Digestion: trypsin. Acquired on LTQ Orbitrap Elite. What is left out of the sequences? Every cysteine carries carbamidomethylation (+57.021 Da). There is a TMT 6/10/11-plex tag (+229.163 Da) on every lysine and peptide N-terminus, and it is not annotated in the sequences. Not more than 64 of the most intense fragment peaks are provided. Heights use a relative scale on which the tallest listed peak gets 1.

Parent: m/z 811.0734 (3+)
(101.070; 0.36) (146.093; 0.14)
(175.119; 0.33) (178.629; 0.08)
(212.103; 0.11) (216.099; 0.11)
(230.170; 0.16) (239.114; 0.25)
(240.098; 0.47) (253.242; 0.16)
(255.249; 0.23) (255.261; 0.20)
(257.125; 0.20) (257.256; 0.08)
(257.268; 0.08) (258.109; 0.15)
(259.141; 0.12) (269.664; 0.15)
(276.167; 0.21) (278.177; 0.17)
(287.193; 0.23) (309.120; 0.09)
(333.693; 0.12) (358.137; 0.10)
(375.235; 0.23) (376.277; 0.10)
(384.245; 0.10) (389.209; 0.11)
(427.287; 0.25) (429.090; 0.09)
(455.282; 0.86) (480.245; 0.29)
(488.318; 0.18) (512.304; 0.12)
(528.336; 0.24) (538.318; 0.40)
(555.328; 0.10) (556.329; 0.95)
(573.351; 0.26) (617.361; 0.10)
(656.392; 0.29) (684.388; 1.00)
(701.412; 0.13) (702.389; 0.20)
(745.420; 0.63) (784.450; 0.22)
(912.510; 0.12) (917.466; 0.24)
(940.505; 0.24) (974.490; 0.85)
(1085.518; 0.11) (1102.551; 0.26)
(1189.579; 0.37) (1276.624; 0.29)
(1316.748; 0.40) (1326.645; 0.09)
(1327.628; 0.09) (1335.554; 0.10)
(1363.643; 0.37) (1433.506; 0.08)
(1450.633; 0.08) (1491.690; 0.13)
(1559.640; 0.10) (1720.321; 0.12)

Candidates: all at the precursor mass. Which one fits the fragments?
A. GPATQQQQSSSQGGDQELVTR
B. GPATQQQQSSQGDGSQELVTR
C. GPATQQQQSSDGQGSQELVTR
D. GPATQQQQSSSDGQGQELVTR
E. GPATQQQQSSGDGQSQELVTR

The answer is A. Matched ions (b and y): 19 for A, 16 for B, 16 for C, 17 for D and 16 for E.

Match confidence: 99%
Peak assignments: y(1) 175.12; y(2) 276.17; y(3) 375.24; y(4) 488.32; y(5) 617.36; y(6) 745.42; y(8) 917.47; y(9) 974.49; y(10) 1102.55; y(11) 1189.58; y(12) 1276.62; y(13) 1363.64; y(14) 1491.69; b(1) 287.19; b(2) 384.25; b(3) 455.28; b(4) 556.33; b(5) 684.39; b(7) 940.51; y(2)-NH3 259.14; y(10)-NH3 1085.52; b(4)-H2O 538.32; a(3) 427.29; a(4) 528.34; a(5) 656.39; a(7) 912.51; int. QS 216.10; int. QE-H2O 240.10; int. QQ 257.13; int. QE 258.11; int. QGGD 358.14; Q immonium 101.07; cleaved tag 230.17